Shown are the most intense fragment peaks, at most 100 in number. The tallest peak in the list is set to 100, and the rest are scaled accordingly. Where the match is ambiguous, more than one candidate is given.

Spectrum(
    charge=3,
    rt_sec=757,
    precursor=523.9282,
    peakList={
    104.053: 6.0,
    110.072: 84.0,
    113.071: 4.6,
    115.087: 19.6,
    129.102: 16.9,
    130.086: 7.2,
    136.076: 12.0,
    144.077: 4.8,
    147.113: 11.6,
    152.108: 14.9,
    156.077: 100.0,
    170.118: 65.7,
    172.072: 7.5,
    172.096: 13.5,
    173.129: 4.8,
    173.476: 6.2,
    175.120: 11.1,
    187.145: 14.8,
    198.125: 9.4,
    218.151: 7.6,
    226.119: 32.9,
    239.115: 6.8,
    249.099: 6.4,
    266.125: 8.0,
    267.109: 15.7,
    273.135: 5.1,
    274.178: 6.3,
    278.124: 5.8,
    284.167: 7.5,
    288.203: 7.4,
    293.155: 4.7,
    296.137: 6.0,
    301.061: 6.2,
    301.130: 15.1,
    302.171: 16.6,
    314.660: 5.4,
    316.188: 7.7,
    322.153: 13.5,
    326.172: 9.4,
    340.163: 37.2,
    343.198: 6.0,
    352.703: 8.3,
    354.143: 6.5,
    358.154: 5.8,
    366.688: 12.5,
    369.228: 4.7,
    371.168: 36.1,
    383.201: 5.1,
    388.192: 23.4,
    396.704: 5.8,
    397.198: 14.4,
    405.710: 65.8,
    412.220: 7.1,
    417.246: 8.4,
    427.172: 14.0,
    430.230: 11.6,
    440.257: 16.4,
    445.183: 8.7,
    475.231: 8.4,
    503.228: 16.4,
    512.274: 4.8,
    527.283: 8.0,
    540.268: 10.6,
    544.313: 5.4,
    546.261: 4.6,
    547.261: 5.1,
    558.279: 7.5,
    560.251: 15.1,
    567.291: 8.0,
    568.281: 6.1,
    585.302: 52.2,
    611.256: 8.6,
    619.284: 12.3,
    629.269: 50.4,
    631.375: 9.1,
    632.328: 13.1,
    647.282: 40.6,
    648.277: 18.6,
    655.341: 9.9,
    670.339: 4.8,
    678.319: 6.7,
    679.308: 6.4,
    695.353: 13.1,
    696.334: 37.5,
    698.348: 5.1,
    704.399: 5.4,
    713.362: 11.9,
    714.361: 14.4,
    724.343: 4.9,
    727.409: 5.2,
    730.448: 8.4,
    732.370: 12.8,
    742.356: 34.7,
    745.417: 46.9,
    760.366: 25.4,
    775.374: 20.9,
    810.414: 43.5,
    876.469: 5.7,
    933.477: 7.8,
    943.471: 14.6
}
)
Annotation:
mz,ion
156.077,y(1) +H
371.168,y(3) +SQ
585.302,y(4) +K[hydroxyisobutyryl]
293.155,y(4)^2
713.362,y(5) +Q
810.414,y(6) +P
405.710,y(6)^2
340.163,b(3) +TTH
503.228,b(4) +Y
560.251,b(5) +G
647.282,b(6) +S
760.366,b(7) +L
266.125,y(2)-18
267.109,y(2)-17
354.143,y(3)-17
567.291,y(4)-18
568.281,y(4)-17
695.353,y(5)-18
696.334,y(5)-17
396.704,y(6)-18^2
397.198,y(6)-17^2
322.153,b(3)-18
629.269,b(6)-18
742.356,b(7)-18
475.231,a(4)
619.284,a(6)
732.370,a(7)
198.125,internal PQ-28
226.119,internal PQ
239.115,internal TH
273.135,internal HY-28
274.178,internal K[hydroxyisobutyryl]S-28
301.130,internal HY
302.171,internal K[hydroxyisobutyryl]S
343.198,internal QK[hydroxyisobutyryl]
358.154,internal HYG
412.220,internal QK[hydroxyisobutyryl]S-18
430.230,internal QK[hydroxyisobutyryl]S
445.183,internal HYGS
527.283,internal PQK[hydroxyisobutyryl]S
655.341,internal PQK[hydroxyisobutyryl]SQ
110.072,H immonium
136.076,Y immonium
Peptide: TTHYGSLPQK[hydroxyisobutyryl]SQH
Certainty: 0.90
Modified residues: hydroxyisobutyrylation on K10
Formula: C68H104N20O23
Calculated mass: 1568.7583 Da
Precursor mass error: +2.8 ppm
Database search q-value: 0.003
Source protein: Myelin basic protein (Mbp, P04370)
Location: 196-208
Organism: Mus musculus
Cleavage: one end was not made by the enzyme
Order not shown by the fragments: T1-H3, S11-Q12

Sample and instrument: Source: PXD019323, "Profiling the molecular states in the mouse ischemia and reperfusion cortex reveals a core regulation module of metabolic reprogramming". The material is from Mus musculus. Proteolytic enzyme: trypsin. The measurements used Q Exactive Plus as the mass spectrometer and HCD for fragmentation.